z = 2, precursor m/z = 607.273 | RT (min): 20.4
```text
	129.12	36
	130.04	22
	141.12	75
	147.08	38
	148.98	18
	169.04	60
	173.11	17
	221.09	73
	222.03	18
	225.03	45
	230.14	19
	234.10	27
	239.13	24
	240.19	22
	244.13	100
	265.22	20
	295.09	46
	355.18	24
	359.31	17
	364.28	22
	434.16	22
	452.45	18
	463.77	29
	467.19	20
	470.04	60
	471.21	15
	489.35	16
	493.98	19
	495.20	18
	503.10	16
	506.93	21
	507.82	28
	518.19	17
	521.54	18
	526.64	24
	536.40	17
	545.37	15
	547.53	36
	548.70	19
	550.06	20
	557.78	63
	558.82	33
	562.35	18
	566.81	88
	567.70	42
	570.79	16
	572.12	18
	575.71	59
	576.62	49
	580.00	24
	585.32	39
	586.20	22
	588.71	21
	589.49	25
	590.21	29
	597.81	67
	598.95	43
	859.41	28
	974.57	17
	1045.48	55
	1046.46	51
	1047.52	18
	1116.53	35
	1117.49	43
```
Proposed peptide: PAADDFYAESK (prob. 99%)
Modifications: none
Monoisotopic mass: 1212.5299 Da
Intensity explained: 24%
Bonds covered: 8 of 10
Source protein: cellulase (Ccel_0735, B8I7V7)
Location: 533-543
Peptide ends: one end was not made by the enzyme
Fragment annotation: 141.12 (a2), 169.04 (b2), 470.04 (b5), 1045.48 (y9), 147.08 (y1), 129.12 (y1-H2O), 1116.53 (y10), 859.41 (y7), 234.10 (y2), 355.18 (b4), 434.16 (y4), 974.57 (y8), 471.21 (b5+i)

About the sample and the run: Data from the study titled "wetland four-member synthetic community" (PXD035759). Sample details: organism: Ruminiclostridium cellulolyticum + Desulfovibrio vulgaris + Methanospirillum hungatei + Methanosaeta concilii; strain: H10 + Hildenborough + JF-1 + GP6; material: cells (quad-culture cell pellet); medium: modified VM medium with 10 g/L cellulose. Cleaved with trypsin. For these measurements the instrument was LTQ Orbitrap Elite and fragmentation was done by HCD. Expect fragment mass errors of up to 0.5 m/z.